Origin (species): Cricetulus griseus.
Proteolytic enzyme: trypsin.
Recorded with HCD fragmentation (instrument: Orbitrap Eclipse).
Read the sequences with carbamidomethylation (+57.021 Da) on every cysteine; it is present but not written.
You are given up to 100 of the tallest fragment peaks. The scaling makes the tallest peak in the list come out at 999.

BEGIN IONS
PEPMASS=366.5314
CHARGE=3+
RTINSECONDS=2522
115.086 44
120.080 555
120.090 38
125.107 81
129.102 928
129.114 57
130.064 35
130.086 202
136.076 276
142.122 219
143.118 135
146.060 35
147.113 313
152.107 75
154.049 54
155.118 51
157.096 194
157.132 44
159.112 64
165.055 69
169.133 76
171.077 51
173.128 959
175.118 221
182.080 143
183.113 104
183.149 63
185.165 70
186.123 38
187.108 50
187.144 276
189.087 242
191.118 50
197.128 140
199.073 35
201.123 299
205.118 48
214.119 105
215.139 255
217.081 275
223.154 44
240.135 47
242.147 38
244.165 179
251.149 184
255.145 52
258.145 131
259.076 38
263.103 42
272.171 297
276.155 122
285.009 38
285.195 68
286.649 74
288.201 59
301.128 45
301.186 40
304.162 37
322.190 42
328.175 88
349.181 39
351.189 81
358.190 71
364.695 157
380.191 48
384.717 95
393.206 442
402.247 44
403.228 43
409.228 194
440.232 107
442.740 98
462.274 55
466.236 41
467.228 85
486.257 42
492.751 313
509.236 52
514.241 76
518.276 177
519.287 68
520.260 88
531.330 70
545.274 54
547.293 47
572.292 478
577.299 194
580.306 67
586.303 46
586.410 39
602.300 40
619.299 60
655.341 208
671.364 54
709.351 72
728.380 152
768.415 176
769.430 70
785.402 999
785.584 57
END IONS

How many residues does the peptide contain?
9 amino acid residues.

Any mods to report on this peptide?
None to report.

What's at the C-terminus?
It is lysine (K).

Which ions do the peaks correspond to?
y1-H2O = 129.102; y1-NH3 = 130.086; y1 = 147.113; a2 = 173.128; b2-H2O = 183.113; b2 = 201.123; y2-H2O = 258.145; y2 = 276.155; y5++ = 328.175; ELH internal = 380.191; y6++ = 384.717; y7-H2O++ = 440.232; b8-H2O++ = 467.228; y8++ = 492.751; HLEE internal = 509.236; y4 = 518.276; b5 = 580.306; y5 = 655.341; y6 = 768.415

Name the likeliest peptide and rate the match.
LSELHLEEK
Assignment confidence: very strong

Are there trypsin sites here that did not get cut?
Missed sites: 0.